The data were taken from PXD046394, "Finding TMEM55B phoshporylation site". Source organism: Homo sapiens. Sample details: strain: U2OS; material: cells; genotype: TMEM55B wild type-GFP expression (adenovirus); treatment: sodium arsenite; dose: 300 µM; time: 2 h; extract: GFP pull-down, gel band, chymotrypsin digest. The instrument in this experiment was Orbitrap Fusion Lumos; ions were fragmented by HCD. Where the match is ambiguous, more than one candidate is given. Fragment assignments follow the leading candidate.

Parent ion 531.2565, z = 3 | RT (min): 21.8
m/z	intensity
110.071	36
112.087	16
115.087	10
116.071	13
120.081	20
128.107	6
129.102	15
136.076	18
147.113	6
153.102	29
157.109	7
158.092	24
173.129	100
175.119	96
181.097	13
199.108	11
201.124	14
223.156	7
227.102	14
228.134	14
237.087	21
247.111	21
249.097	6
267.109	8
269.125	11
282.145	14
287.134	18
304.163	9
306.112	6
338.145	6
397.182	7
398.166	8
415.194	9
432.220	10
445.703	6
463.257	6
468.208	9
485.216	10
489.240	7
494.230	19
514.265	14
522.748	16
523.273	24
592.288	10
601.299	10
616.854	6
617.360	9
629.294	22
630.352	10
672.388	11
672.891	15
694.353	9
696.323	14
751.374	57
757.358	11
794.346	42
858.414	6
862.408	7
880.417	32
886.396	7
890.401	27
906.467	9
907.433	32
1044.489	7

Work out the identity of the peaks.
175.12: y1, 592.29: y4, 794.35: y6, 907.43: y7, 1044.49: y8, 522.75: y8^2+, 696.32: y11^2+, 201.12: b2, 157.11: y1-H2O, 158.09: y1-NH3, 890.40: y7-NH3, 445.70: y7-NH3^2+, 173.13: a2, 249.10: int(EH-H2O), 267.11: int(EH), 338.15: int(AEH), 485.22: int(FAEH), 110.07: imm. H, 112.09: imm. R-NH3, 120.08: imm. F

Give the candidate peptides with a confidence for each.
TVFAEHISDEC(cam)KR
Assignment confidence: almost certain, 99%
Other possibilities: none

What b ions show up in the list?
b2.

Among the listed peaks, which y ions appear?
y1, y4, y6, y7, y8 and y11.

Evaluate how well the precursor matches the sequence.
m/z calculated: 531.2560. Resulting error: +1.0 ppm.